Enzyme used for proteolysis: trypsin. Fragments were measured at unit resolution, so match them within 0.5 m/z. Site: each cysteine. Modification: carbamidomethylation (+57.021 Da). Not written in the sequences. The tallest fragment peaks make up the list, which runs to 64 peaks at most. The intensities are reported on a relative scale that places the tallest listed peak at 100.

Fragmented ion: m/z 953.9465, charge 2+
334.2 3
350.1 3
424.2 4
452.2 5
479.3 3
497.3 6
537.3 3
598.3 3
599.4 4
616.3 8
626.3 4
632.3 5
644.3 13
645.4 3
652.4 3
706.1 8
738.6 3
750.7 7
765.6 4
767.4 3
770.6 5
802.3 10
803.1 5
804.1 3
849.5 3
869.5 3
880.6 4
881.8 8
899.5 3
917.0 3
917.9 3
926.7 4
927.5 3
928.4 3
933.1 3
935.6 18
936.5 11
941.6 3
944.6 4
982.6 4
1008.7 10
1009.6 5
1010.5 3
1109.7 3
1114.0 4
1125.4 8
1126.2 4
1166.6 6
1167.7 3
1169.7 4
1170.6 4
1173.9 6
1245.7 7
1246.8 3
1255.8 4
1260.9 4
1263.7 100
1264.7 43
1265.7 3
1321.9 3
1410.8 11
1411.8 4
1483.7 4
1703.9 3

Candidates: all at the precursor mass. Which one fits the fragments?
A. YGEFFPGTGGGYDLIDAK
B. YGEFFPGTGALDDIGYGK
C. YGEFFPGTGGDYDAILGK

B
b and y ions matched to peaks: 11 for A, 19 for B and 13 for C.

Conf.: confident, 99%
What each peak is: y4 424.2, y5 537.3, y6 652.4, y7 767.4, y8 880.6, y10 1008.7, y11 1109.7, y12 1166.6, y13 1263.7, y14 1410.8, y14 2+ 706.1, b3 350.1, b4 497.3, b5 644.3, b8 899.5, b14 1483.7, b16 1703.9, y13-H2O 1245.7, b4-H2O 479.3, b5-H2O 626.3, a5 616.3, b5 13C 645.4, y12 13C 1167.7, y13-H2O 13C 1246.8, y13 13C 1264.7, y14 13C 1411.8